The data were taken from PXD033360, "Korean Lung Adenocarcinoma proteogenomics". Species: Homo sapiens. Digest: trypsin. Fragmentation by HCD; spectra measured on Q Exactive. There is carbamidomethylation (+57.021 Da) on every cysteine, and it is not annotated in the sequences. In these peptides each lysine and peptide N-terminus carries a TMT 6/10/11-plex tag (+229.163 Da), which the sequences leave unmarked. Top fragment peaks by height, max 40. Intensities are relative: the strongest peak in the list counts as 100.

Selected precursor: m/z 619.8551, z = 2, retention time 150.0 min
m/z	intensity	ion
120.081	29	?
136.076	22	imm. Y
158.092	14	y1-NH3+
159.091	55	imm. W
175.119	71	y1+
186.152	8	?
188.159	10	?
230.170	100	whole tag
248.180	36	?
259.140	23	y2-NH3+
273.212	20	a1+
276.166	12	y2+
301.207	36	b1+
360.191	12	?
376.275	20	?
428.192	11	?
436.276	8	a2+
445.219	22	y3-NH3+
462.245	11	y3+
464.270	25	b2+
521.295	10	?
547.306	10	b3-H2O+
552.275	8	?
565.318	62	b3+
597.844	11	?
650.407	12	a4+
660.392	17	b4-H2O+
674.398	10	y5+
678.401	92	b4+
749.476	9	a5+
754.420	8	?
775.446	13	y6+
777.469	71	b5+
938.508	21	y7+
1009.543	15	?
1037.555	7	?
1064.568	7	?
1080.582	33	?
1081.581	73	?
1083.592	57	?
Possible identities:
- AYTLVWTR (0.99)
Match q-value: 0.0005 | Taxon: Homo sapiens | Precursor neutral mass: 1237.696 Da | Order not fixed by the main ion series: none